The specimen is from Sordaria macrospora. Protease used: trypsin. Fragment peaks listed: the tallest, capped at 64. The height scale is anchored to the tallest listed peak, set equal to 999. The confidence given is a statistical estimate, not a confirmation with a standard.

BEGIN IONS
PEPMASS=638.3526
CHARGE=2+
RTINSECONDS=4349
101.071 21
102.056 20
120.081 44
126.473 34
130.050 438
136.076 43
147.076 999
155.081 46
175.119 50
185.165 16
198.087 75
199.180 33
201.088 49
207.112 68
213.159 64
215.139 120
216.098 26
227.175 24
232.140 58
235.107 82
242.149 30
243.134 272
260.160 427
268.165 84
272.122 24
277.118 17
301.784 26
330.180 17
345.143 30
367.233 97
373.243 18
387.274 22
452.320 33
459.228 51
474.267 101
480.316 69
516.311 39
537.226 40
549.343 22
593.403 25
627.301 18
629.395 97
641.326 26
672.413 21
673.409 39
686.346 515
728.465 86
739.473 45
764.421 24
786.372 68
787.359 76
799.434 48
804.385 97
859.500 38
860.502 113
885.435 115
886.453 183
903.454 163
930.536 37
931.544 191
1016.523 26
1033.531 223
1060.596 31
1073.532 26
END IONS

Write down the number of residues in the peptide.
The peptide is 12 residues long.

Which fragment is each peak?
101.071: Imm-Q | 130.050: y1-NH3 | 136.076: Imm-Y | 147.076: y1 | 155.081: int(PG) | 185.165: int(IV-CO) | 198.087: int(TN-H2O) | 199.180: int(LL-CO) | 207.112: a2 | 213.159: int(IV) | 216.098: int(TN) | 227.175: int(LL) | 235.107: b2 | 242.149: y2-H2O | 243.134: y2-NH3 | 260.160: y2 | 268.165: int(PGI) | 367.233: int(PGIV) | 373.243: y3 | 480.316: int(PGIVL) | 537.226: b5 | 593.403: int(PGIVLL) | 739.473: y7 | 786.372: b8-H2O | 787.359: b8-NH3 | 804.385: b8 | 903.454: b9

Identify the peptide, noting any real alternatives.
YATNSPGIVLLQ - secure, 99%

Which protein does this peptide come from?
aspartyl aminopeptidase (SMACR_08078, A0A8S8ZSI8), residues 444 to 455.